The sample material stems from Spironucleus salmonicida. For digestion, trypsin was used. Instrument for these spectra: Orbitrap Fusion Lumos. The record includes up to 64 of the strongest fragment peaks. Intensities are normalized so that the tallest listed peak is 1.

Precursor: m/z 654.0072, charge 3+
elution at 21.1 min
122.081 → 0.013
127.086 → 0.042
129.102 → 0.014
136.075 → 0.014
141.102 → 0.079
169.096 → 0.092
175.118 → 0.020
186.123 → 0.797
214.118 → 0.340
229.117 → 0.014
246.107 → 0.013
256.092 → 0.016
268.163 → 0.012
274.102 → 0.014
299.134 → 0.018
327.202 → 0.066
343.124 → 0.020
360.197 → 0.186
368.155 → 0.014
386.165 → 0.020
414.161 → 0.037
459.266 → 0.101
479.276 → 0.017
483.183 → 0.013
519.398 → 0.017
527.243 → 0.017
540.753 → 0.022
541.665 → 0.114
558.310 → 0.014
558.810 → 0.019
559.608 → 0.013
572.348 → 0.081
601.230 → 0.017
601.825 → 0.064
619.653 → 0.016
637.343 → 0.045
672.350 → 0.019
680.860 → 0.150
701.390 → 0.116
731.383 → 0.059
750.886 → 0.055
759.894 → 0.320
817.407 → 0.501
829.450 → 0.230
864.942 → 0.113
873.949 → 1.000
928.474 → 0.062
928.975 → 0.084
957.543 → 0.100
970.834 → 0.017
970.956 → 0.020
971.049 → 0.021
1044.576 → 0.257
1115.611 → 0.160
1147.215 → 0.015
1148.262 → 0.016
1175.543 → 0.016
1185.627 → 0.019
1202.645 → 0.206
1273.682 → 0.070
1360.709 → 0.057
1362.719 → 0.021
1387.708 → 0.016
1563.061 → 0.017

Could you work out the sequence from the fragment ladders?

From precursor m/z 654.0072 and charge 3+, the neutral mass comes to 1959.000 Da.

y series (read from the C-terminus; start 19.018, water plus a proton):
y1 175.118: +156.100 = R
y 360.197: +185.079 = possibly A + N, or G + Q (order not shown)
y 459.266: +99.069 = V
y 572.348: +113.082 = L/I
y 701.390: +129.042 = E
y 829.450: +128.060 = Q
y 957.543: +128.093 = K
y 1044.576: +87.033 = S
y 1115.611: +71.035 = A
y 1202.645: +87.034 = S
y 1273.682: +71.037 = A
y 1360.709: +87.027 = S
Remaining mass between the last y ion and MH+: 599.30 = residues not identified by this step

b ions: N-terminus first, starting mass one proton (1.007):
b2 214.118: +213.111 = possibly G + R, or N + V (order not shown)
b3 327.202: +113.084 = L/I

Between the cleavages of b 327.202 and y 1360.709, by the precursor mass: 273.10 = possibly S + W (order not shown)

Together the steps give [213.111]L[273.10]SASASKQELV[185.079]R, with each open stretch written as its mass. Leu and Ile weigh the same, so both are written L.

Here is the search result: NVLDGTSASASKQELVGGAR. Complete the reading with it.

The gap of 213.111 is NV, calculated 213.111.
The gap of 273.10 is DGT, calculated 273.096.
The gap of 185.079 is GGA, calculated 185.080.
Peptide mass: 1959.002 Da (calculated).

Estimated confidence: almost certain, 99%
Explained peaks:
- 175.118: y1 +R
- 360.197: y4 +GGA
- 459.266: y5 +V
- 572.348: y6 +L
- 701.390: y7 +E
- 829.450: y8 +Q
- 957.543: y9 +K
- 479.276: y9++
- 1044.576: y10 +S
- 1115.611: y11 +A
- 558.310: y11++
- 1202.645: y12 +S
- 601.825: y12++
- 1273.682: y13 +A
- 637.343: y13++
- 1360.709: y14 +S
- 680.860: y14++
- 731.383: y15++ +T
- 759.894: y16++ +G
- 817.407: y17++ +D
- 873.949: y18++ +L
- 214.118: b2 +NV
- 327.202: b3 +L
- 1185.627: y12-NH3
- 672.350: y14-NH3++
- 750.886: y16-H2O++
- 864.942: y18-H2O++
- 186.123: a2
- 229.117: internal LD
- 246.107: internal GTS
- 256.092: internal DGT-H2O
- 274.102: internal DGT
- 558.810: y11++ 13C